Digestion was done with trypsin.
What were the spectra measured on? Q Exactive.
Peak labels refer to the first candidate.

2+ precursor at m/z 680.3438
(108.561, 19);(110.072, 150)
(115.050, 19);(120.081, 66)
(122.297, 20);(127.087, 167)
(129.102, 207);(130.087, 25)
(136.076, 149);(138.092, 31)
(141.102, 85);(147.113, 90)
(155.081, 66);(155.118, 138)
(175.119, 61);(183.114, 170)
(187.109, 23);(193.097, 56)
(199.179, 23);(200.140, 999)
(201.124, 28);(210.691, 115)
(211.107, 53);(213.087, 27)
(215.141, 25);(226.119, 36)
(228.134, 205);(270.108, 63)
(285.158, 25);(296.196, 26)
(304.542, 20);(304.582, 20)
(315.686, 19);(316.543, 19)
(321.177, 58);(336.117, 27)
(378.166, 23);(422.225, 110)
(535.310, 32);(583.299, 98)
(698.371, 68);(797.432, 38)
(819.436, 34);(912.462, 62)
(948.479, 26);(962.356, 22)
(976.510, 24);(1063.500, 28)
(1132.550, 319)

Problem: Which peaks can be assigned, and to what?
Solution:
y1-H2O 129.10
y1-NH3 130.09
immonium Y 136.08
y1 147.11
a2 200.14
b2-NH3 211.11
internal LT 215.14
b2 228.13
b3 285.16
y3 321.18
internal GYD 336.12
internal YDV 378.17
y4 422.23
y5 535.31
y6 698.37
y7 797.43
y8 912.46
y10 1132.55

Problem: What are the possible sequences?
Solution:
1) NIGYDVYLTSSK | almost certain

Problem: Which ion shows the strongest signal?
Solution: What appears at m/z 200.140 is a2, namely the first 2 residues (NI), charge 1+, minus CO.

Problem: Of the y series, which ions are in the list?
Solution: y1, y3, y4, y5, y6, y7, y8 and y10.